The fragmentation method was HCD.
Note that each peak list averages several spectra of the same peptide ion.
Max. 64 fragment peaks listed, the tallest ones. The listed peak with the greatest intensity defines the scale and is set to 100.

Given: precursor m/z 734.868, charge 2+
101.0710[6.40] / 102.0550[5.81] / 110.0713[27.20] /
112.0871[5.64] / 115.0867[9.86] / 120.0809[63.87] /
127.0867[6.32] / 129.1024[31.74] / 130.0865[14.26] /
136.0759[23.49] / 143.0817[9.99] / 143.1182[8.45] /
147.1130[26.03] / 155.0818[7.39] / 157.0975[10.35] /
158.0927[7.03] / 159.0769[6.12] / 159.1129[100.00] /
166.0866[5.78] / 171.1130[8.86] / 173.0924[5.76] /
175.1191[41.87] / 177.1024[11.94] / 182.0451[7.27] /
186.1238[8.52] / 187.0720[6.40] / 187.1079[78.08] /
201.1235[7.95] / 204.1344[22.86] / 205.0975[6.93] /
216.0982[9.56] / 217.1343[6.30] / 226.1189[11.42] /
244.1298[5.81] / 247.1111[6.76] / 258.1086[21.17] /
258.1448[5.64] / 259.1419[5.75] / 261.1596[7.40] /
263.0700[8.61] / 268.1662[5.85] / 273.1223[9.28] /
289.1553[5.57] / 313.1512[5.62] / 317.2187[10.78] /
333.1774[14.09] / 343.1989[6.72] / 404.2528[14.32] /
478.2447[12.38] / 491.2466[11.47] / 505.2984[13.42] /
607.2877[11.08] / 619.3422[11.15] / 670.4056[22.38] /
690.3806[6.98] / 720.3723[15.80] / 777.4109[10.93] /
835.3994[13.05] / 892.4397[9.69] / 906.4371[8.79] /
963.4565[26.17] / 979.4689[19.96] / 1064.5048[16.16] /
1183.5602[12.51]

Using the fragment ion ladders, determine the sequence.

The 2+ precursor at m/z 734.868 corresponds to a neutral mass of 1467.721 Da.

The y ions, taken from the C-terminus, build up from water plus a proton (19.018):
y1 147.1130: +128.0952 = K
y2 204.1344: +57.0214 = G
y3 317.2187: +113.0843 = L/I
y4 404.2528: +87.0341 = S
y5 505.2984: +101.0456 = T
y6 619.3422: +114.0438 = N
y7 690.3806: +71.0384 = A
y8 777.4109: +87.0303 = S
y9 892.4397: +115.0288 = D
y10 979.4689: +87.0292 = S
y12 1183.5602: +204.0913 = perhaps F + G (order unknown)
The gap from the last y ion to the whole peptide (MH+) is 285.17, which corresponds to a gap (residues unknown)

Beginning at a proton (1.007), read the b ions from the N-terminus:
b2 187.1079: +186.1006 = perhaps S + V (order unknown)
b? 343.1989: +156.0910 = perhaps R, or G + V (order unknown)

b 187.1079 plus y 1183.5602 differs from the neutral mass plus two protons by 99.07 = V
b 343.1989 plus y 1183.5602 differs from the neutral mass plus two protons by 57.02 = G
b 343.1989 plus y 979.4689 differs from the neutral mass plus two protons by 147.07 = F

Combined: (186.1006 Da)VGFSDSANTSLGK. These steps give only the mass of each gap. Mass does not tell L from I, so L stands for either.

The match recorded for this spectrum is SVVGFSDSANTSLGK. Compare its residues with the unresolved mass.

186.1006 = SV (calculated 186.100)
Whole peptide: calculated 1467.721 Da, measured 1467.721.

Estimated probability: 0.99
Ion assignments: a2 159.1129, b2 187.1079, Imm-F 120.0809, y1-H2O 129.1024, y1 147.1130, y2 204.1344, y10 979.4689, y4 404.2528, y1-NH3 130.0865, y5 505.2984, y12 1183.5602, internal GF-CO 177.1024, y6 619.3422, y8 777.4109, y3 317.2187, internal VG 157.0975, y9 892.4397, internal NT 216.0982, internal SAN 273.1223, internal LG 171.1130, y2-H2O 186.1238, internal LG-CO 143.1182, internal SL 201.1235, y7 690.3806, internal GF 205.0975, b4 343.1989, internal SA 159.0769, b3-H2O 268.1662, internal SLG 258.1448